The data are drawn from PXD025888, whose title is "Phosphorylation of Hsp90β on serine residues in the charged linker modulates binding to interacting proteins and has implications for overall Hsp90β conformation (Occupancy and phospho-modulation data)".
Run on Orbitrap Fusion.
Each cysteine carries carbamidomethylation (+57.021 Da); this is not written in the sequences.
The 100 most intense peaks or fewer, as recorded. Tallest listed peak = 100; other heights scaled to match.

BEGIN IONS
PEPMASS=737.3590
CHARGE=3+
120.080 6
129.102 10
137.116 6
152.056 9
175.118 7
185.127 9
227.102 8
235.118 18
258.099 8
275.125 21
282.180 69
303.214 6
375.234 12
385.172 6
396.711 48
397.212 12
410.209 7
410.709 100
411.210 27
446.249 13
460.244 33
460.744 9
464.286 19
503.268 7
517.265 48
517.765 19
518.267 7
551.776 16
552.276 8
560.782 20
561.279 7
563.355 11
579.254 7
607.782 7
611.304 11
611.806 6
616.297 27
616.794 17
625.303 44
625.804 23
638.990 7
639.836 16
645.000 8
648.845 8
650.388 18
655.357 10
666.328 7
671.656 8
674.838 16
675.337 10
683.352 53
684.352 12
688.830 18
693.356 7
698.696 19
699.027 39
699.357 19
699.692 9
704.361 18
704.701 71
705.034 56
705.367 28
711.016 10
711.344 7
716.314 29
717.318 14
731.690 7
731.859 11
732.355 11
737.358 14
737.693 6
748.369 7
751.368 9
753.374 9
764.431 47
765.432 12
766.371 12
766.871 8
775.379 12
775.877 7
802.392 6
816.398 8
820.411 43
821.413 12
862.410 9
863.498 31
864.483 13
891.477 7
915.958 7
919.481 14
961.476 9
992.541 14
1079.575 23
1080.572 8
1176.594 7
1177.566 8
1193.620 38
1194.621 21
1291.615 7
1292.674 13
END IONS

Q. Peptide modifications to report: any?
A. Yes, it has a heavy SILAC label on R1, phosphorylation on S17 and a heavy SILAC label on R19.

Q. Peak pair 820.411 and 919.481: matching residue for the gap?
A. The step is 99.070; valine (V) has residue mass 99.068 and matches it.

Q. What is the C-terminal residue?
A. R, that is, arginine.

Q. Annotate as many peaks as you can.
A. 185.127 y1, 282.180 y2, 748.369 y6, 862.410 y7, 961.476 y8, 683.352 b6, 820.411 b7, 410.709 b7 2+, 919.481 b8, 460.244 b8 2+, 517.265 b9 2+, 560.782 b10 2+, 625.303 b11 2+, 674.838 b12 2+, 731.859 b13 2+, 775.379 b14 2+, 464.286 y4-H3PO4, 563.355 y5-H3PO4, 650.388 y6-H3PO4, 764.431 y7-H3PO4, 863.498 y8-H3PO4, 992.541 y9-H3PO4, 1079.575 y10-H3PO4, 1193.620 y11-H3PO4, 666.328 b6-NH3, 551.776 b10-H2O 2+, 616.297 b11-H2O 2+, 766.371 b14-H2O 2+, 816.398 b15-NH3 2+, 915.958 b17-H3PO4 2+, 655.357 a6, 891.477 a8, 704.701 p-H3PO4 3+, 731.690 p-NH3 3+, 737.358 p 3+, 120.080 immonium F, 411.210 b7 2+ M+1, 460.744 b8 2+ M+1, 517.765 b9 2+ M+1, 518.267 b9 2+ M+2, 552.276 b10-H2O 2+ M+1, 561.279 b10 2+ M+1, 616.794 b11-H2O 2+ M+1, 625.804 b11 2+ M+1, 675.337 b12 2+ M+1, 684.352 b6 M+1, 705.034 p-H3PO4 3+ M+1, 705.367 p-H3PO4 3+ M+2, 732.355 b13 2+ M+1, 737.693 p 3+ M+1, 765.432 y7-H3PO4 M+1, 766.871 b14-H2O 2+ M+1, 775.877 b14 2+ M+1, 821.413 b7 M+1, 1080.572 y10-H3PO4 M+1, 1194.621 y11-H3PO4 M+1

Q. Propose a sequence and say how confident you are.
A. R[Label:13C(6)15N(4)]PGQSFHVNSEVNSVLS[Phospho]PR[Label:13C(6)15N(4)]
Conf.: secure
Not ruled out: none found

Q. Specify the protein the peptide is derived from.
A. Pumilio homolog 1 (PUM1, Q14671), residues 193 to 211.

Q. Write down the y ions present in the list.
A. y1, y2, y6, y7 and y8.